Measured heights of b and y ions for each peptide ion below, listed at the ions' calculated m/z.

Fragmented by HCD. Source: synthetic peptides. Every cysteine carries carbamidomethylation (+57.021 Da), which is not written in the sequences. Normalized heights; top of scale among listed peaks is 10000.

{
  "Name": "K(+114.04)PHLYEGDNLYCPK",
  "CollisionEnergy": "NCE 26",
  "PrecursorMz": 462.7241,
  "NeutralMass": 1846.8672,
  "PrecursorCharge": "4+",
  "productMz": [567.260, 584.773, 404.196, 244.166, 527.751, 1054.495, 441.727, 470.238, 147.113, 340.198, 680.344, 590.341, 641.315, 284.133, 753.404, 882.447, 340.675, 377.206, 1168.538],
  "height": [10000, 5898, 4299, 3501, 3501, 1100, 1000, 1000, 900, 900, 900, 800, 800, 600, 600, 500, 400, 200, 200],
  "ion": ["y(4)", "b(9)(2+)", "y(3)", "y(2)", "b(8)(2+)", "b(8)", "b(6)(2+)", "b(7)(2+)", "y(1)", "b(2)", "y(5)", "b(4)", "b(10)(2+)", "y(4)(2+)", "b(5)", "b(6)", "y(5)(2+)", "b(5)(2+)", "b(9)"]
}

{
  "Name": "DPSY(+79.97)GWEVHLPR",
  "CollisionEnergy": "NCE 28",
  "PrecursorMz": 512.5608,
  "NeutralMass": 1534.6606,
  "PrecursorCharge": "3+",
  "productMz": [662.298, 522.315, 385.256, 272.172, 618.782, 497.267, 261.661, 621.383, 311.195, 213.087, 750.426, 300.119, 375.716, 468.756, 175.119, 786.249],
  "height": [10000, 7498, 6091, 5782, 5469, 5000, 4844, 2967, 2813, 2031, 2031, 1718, 781, 781, 625, 625],
  "ion": ["y(10)(2+)", "y(4)", "y(3)", "y(2)", "y(9)(2+)", "y(8)(2+)", "y(4)(2+)", "y(5)", "y(5)(2+)", "b(2)", "y(6)", "b(3)", "y(6)(2+)", "y(7)(2+)", "y(1)", "b(6)"]
}

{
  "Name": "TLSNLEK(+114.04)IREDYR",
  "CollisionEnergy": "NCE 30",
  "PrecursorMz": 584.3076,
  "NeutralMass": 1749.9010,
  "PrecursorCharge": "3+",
  "productMz": [768.892, 338.182, 725.376, 215.139, 611.812, 668.354, 547.291, 825.434, 175.119],
  "height": [10000, 3000, 1200, 1100, 800, 800, 400, 400, 100],
  "ion": ["y(11)(2+)", "y(2)", "y(10)(2+)", "b(2)", "y(8)(2+)", "y(9)(2+)", "y(7)(2+)", "y(12)(2+)", "y(1)"]
}

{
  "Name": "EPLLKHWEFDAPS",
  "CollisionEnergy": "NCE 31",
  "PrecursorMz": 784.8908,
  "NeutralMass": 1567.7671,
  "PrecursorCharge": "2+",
  "productMz": [203.103, 1366.679, 274.140, 1295.642, 1033.547, 340.187, 517.277, 648.325, 683.843, 720.370, 904.504, 1180.615, 227.103, 718.425],
  "height": [10000, 1100, 1000, 400, 300, 200, 200, 200, 200, 200, 200, 200, 100, 100],
  "ion": ["y(2)", "b(11)", "y(3)", "b(10)", "b(8)", "b(3)", "b(8)(2+)", "b(10)(2+)", "b(11)(2+)", "y(12)(2+)", "b(7)", "b(9)", "b(2)", "b(6)"]
}

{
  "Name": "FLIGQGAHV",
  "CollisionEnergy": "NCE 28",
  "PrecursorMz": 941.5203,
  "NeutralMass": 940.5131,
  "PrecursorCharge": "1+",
  "productMz": [255.145, 824.441, 568.284, 681.368, 383.204, 687.382, 261.160, 326.182, 511.262, 794.452, 559.324, 616.345, 374.244],
  "height": [10000, 9102, 8999, 6001, 5801, 2400, 1899, 1801, 1100, 1100, 800, 700, 600],
  "ion": ["y(2)", "b(8)", "y(6)", "y(7)", "y(4)", "b(7)", "b(2)", "y(3)", "y(5)", "y(8)", "b(5)", "b(6)", "b(3)"]
}

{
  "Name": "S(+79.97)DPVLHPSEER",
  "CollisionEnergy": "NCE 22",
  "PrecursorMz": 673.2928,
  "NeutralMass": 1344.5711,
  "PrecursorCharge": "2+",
  "productMz": [532.280, 617.289, 754.348, 729.297, 589.794, 304.162, 867.432, 479.154, 1042.424, 592.238, 175.119, 434.220, 520.236, 966.500],
  "height": [10000, 4700, 3501, 2000, 1500, 1200, 1100, 800, 700, 500, 400, 400, 400, 400],
  "ion": ["y(9)(2+)", "y(5)", "y(6)", "b(6)", "y(10)(2+)", "y(2)", "y(7)", "b(4)", "b(9)", "b(5)", "y(1)", "y(7)(2+)", "y(4)", "y(8)"]
}

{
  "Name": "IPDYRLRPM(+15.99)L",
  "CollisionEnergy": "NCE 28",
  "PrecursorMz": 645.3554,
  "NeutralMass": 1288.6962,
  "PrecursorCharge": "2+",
  "productMz": [482.773, 588.813, 540.287, 376.190, 579.808, 914.521, 457.764, 211.144],
  "height": [10000, 6201, 1600, 700, 300, 300, 200, 100],
  "ion": ["y(7)(2+)", "y(9)(2+)", "y(8)(2+)", "y(3)", "b(9)(2+)", "b(7)", "b(7)(2+)", "b(2)"]
}

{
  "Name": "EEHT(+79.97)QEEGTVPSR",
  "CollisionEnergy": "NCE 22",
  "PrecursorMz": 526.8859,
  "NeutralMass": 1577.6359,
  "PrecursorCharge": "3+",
  "productMz": [359.204, 616.341, 482.158, 458.272, 180.106, 559.320, 417.637, 745.384, 834.267, 561.193, 510.669, 963.309, 1121.378, 229.640, 175.119, 280.164, 1020.331, 262.151, 308.674, 1220.447],
  "height": [10000, 4299, 2200, 2100, 1600, 1300, 1100, 1100, 1000, 900, 800, 700, 600, 500, 300, 300, 300, 200, 200, 200],
  "ion": ["y(3)", "y(6)", "b(7)(2+)", "y(4)", "y(3)(2+)", "y(5)", "b(6)(2+)", "y(7)", "b(6)", "b(9)(2+)", "b(8)(2+)", "b(7)", "b(9)", "y(4)(2+)", "y(1)", "y(5)(2+)", "b(8)", "y(2)", "y(6)(2+)", "b(10)"]
}

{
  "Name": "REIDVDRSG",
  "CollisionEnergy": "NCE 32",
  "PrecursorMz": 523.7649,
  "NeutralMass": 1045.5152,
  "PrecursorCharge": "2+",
  "productMz": [514.262, 533.268, 728.357, 319.172, 442.733, 761.379, 613.330, 890.421, 163.071, 648.295, 286.151, 399.235],
  "height": [10000, 7314, 6865, 6118, 3284, 2239, 1940, 1940, 1642, 1343, 746, 597],
  "ion": ["b(4)", "y(5)", "b(6)", "y(3)", "b(7)(2+)", "y(7)", "b(5)", "y(8)", "y(2)", "y(6)", "b(2)", "b(3)"]
}

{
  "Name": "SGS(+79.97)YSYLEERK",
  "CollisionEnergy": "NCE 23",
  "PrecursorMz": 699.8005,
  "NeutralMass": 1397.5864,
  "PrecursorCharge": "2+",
  "productMz": [544.275, 924.479, 627.774, 674.383, 837.446, 432.257, 561.299, 1087.542, 303.214, 312.059, 1252.488, 147.113, 145.061],
  "height": [10000, 9800, 7402, 6499, 6201, 5601, 5298, 4199, 4099, 1600, 1600, 900, 400],
  "ion": ["y(8)(2+)", "y(7)", "y(9)(2+)", "y(5)", "y(6)", "y(3)", "y(4)", "y(8)", "y(2)", "b(3)", "b(10)", "y(1)", "b(2)"]
}

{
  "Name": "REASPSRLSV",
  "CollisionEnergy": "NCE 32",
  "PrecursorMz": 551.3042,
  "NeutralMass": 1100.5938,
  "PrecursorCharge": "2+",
  "productMz": [392.707, 444.220, 492.765, 205.118, 816.457, 945.500, 449.249, 628.305, 658.388, 286.151, 745.420, 118.086, 357.188, 318.202],
  "height": [10000, 5278, 5000, 4443, 3889, 3889, 2222, 1945, 1945, 1666, 1666, 1111, 833, 555],
  "ion": ["b(7)(2+)", "b(4)", "b(9)(2+)", "y(2)", "y(8)", "y(9)", "b(8)(2+)", "b(6)", "y(6)", "b(2)", "y(7)", "y(1)", "b(3)", "y(3)"]
}

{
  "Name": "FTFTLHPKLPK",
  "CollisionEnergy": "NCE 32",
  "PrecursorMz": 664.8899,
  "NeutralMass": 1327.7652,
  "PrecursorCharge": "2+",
  "productMz": [244.166, 582.397, 147.113, 249.123, 747.382, 1080.656, 933.588, 540.832, 357.250, 1085.614, 832.540, 591.356, 497.239, 485.345, 972.530, 467.298, 610.324, 1181.704, 1182.667],
  "height": [10000, 5801, 3899, 3201, 2200, 2200, 1899, 1801, 1700, 1400, 1300, 1200, 1000, 800, 800, 600, 600, 400, 200],
  "ion": ["y(2)", "y(5)", "y(1)", "b(2)", "b(6)", "y(9)", "y(8)", "y(9)(2+)", "y(3)", "b(9)", "y(7)", "y(10)(2+)", "b(4)", "y(4)", "b(8)", "y(8)(2+)", "b(5)", "y(10)", "b(10)"]
}